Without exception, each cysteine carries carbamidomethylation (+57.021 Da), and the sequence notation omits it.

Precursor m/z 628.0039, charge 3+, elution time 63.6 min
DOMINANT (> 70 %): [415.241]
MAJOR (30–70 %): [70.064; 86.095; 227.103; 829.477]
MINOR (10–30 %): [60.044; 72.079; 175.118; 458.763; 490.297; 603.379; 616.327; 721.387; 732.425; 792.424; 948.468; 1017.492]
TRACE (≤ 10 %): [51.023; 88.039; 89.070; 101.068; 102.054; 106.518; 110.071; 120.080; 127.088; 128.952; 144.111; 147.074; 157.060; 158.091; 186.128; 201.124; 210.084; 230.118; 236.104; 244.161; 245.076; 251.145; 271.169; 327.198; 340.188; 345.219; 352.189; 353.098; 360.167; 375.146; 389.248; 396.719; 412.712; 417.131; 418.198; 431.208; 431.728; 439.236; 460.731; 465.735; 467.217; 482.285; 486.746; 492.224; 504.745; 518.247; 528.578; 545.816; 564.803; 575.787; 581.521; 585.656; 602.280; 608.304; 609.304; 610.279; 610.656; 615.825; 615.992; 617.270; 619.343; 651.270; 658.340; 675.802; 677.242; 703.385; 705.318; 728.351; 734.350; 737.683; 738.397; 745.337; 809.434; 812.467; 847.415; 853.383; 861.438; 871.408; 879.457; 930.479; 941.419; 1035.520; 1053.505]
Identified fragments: {"415.241": "y7^2", "86.095": "immonium L/I", "829.477": "y7", "70.064": "immonium P", "227.103": "PE internal", "490.297": "y4", "60.044": "immonium S", "603.379": "y5", "732.425": "y6", "792.424": "b7", "458.763": "y8^2", "721.387": "b6", "175.118": "y1", "72.079": "immonium V", "948.468": "b9-18", "340.188": "PEL internal", "575.787": "b11^2", "703.385": "b6-18", "110.071": "immonium H", "1035.520": "b10-18", "608.304": "b5", "201.124": "a2", "102.054": "a1", "861.438": "b8-18", "396.719": "b7^2", "158.091": "y1-17", "879.457": "b8", "352.189": "b6-18^2", "389.248": "y3"}
Top candidate: EVEHILASSSPELTTLR
ID confidence: 99%
Not ruled out: none
Modified residues: none
Elemental formula: C81H136N22O29
Calculated mass: 1880.9844 Da
Mass error: +2.9 ppm
Explained intensity: 51%
Bonds covered: 11 of 16
Protein match: NAD-dependent epimerase/dehydratase family protein (nolA_2, I3R0T6)
Residues: 124-140

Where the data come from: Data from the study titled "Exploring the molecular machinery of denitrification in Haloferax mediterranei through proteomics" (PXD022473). The sample derives from Haloferax mediterranei ATCC 33500. Conditions of this sample: strain: R-4 (ATCC 33500); material: membrane fraction (detergent micelles); genotype: wild type; treatment: anaerobic with 50 mM nitrate (denitrifying); time: 6 days anaerobic incubation; medium: 20% salt water with 0.5% yeast extract; extract: Triton X-100 solubilised membrane proteins; method: reversed-phase peptide LC, positive ESI QTOF, Auto MS/MS. Digestion of the proteins employed trypsin. Fragmentation mode: CID.